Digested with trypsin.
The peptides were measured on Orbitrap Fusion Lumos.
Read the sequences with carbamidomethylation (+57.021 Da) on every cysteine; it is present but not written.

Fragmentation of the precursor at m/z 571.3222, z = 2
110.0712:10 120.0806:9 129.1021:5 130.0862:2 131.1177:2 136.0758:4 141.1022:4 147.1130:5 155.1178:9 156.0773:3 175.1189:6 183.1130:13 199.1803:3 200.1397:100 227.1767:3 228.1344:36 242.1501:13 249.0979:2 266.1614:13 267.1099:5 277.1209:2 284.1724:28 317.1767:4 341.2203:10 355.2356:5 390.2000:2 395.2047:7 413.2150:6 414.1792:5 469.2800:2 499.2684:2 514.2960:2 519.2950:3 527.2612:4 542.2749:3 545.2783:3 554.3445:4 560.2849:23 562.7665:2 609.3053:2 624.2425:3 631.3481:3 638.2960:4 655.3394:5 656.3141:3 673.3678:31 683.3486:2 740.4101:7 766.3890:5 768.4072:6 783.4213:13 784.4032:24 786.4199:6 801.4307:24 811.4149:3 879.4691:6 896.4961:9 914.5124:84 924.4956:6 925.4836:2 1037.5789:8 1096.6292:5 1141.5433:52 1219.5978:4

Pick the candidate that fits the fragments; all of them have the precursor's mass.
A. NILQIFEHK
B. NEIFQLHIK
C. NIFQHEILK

Option A.

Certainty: 99%
Assignments:
imm H 110.0712
imm F 120.0806
y1-H2O 129.1021
y1-NH3 130.0862
y1 147.1130
internal IL-CO 199.1803
a2 200.1397
internal IL 227.1767
b2 228.1344
internal LQ 242.1501
internal EH-H2O 249.0979
y2-H2O 266.1614
internal EH 267.1099
internal FE 277.1209
y2 284.1724
b3 341.2203
internal ILQ 355.2356
y3-H2O 395.2047
y3 413.2150
internal FEH 414.1792
b4 469.2800
internal IFEH 527.2612
y4-H2O 542.2749
y4 560.2849
y5 673.3678
y6-H2O 783.4213
y6-NH3 784.4032
y6 801.4307
y7-H2O 896.4961
y7 914.5124